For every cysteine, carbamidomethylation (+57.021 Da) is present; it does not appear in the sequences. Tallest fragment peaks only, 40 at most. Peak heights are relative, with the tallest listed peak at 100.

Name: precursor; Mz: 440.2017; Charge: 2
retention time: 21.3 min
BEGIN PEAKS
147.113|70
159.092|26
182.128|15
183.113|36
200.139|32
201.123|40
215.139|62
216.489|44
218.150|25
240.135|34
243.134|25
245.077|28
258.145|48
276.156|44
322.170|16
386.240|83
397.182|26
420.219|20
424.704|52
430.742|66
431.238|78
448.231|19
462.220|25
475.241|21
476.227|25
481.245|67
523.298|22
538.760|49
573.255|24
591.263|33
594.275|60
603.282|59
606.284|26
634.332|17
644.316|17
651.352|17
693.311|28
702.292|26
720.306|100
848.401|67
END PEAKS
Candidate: WSADTSGR
Chance of being right: 0.90
Mods: none | Calculated mass: 878.3882 Da | Mass error: +0.7 ppm | Bonds covered: 3 of 7 | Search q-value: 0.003 | Source protein: Tyrosyl-DNA phosphodiesterase 1 (TDP1, A0AAA9T3H0) | Order not shown by the fragments: A3-D4, T5-R8
Fragment assignments: 420.22 [y4], 606.28 [y6], 693.31 [y7], 159.09 [Imm-W]

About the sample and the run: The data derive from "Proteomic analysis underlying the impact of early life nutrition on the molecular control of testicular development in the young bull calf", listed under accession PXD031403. The sample was prepared from Bos taurus. Experimental condition: material: testes parenchyma. enzyme=trypsin. How were the spectra acquired? On Q Exactive, using HCD.